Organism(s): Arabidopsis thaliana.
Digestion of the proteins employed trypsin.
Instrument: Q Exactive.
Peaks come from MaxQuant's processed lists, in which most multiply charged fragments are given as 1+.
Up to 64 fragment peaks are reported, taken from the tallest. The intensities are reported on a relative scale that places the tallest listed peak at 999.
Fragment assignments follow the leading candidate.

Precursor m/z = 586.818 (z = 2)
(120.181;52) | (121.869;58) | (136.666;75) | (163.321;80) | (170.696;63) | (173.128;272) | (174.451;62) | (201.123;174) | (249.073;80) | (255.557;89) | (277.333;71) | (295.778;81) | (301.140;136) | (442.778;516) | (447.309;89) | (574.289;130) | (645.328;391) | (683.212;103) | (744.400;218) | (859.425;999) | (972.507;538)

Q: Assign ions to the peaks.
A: y5 at 574.289, y6 +A at 645.328, y7 +V at 744.400, y8 +D at 859.425, y9 +L at 972.507, b2 +SL at 201.123, a2 at 173.128

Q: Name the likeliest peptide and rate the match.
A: SLLDVADNLGR, probability 99%

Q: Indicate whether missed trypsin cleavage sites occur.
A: Missed cleavages: none.

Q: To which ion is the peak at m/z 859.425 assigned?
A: m/z: 859.425 | Ion: y8 | Description: the last 8 residues (DVADNLGR), charge 1+

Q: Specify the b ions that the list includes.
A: b2.